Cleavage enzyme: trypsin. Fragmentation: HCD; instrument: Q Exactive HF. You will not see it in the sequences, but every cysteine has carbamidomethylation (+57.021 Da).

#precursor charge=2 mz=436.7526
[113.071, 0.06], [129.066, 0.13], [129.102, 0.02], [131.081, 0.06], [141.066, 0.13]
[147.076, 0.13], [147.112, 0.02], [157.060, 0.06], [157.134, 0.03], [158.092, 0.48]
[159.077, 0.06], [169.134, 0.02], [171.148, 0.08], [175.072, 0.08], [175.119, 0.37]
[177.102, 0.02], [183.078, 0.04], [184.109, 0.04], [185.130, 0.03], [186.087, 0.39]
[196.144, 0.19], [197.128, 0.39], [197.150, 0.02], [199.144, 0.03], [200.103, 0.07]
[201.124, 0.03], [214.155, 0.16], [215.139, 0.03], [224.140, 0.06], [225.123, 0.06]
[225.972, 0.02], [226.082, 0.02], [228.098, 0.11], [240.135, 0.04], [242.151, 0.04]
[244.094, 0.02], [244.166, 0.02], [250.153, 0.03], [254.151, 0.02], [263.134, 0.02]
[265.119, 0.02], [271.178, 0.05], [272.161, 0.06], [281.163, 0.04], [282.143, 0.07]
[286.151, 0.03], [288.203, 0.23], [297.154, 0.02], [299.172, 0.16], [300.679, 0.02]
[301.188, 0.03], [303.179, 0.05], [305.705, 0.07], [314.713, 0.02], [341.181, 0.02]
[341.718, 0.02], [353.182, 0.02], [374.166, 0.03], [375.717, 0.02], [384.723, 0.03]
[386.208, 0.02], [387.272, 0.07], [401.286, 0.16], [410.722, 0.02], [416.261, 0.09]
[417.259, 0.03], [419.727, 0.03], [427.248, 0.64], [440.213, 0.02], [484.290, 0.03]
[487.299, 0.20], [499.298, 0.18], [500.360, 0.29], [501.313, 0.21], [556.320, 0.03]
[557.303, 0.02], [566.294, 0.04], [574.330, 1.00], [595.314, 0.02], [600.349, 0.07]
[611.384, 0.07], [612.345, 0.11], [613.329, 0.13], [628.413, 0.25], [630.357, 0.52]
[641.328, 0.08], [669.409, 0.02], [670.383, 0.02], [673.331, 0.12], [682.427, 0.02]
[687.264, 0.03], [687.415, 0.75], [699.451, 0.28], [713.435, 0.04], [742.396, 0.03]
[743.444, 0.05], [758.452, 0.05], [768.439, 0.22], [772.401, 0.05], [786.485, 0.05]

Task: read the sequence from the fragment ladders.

Precursor (2+) at m/z 436.7526: neutral mass 871.491 Da.

y ladder from the C-terminus, baseline water + proton = 19.018:
y1 175.119: +156.101 = R
y2 303.179: +128.060 = Q
y3 416.261: +113.082 = L/I
y4 487.299: +71.038 = A
y5 574.330: +87.031 = S
y6 687.415: +113.085 = L/I
y7 758.452: +71.037 = A
From the final y ion to the full peptide (MH+): 114.05 = N

The b series goes from the N-terminus, and its starting value is a proton (1.007):
b2 186.087: +185.080 = possibly A + N, or G + Q (order not shown)
b3 299.172: +113.085 = L/I
b4 386.208: +87.036 = S

The matched peptide reads NALSALQR and has a calculated mass of 871.488 Da. The masses do not tell L from I, so that choice is not read from the ladders.

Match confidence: 99%
Annotation:
158.092 → a2
175.119 → y1
186.087 → b2
254.151 → int. ALS-H2O
271.178 → a3
272.161 → int. ALS
281.163 → b3-H2O
282.143 → b3-NH3
286.151 → y2-NH3
299.172 → b3
303.179 → y2
386.208 → b4
416.261 → y3
440.213 → b5-NH3
487.299 → y4
556.320 → y5-H2O
557.303 → y5-NH3
574.330 → y5
669.409 → y6-H2O
670.383 → y6-NH3
687.415 → y6
758.452 → y7
Likely co-fragmented peptide: SSAQVLLR (2+), giving b2 175.072, y2 288.203, b4 374.166, y3 401.286, y5 628.413, y6 699.451, y7 786.485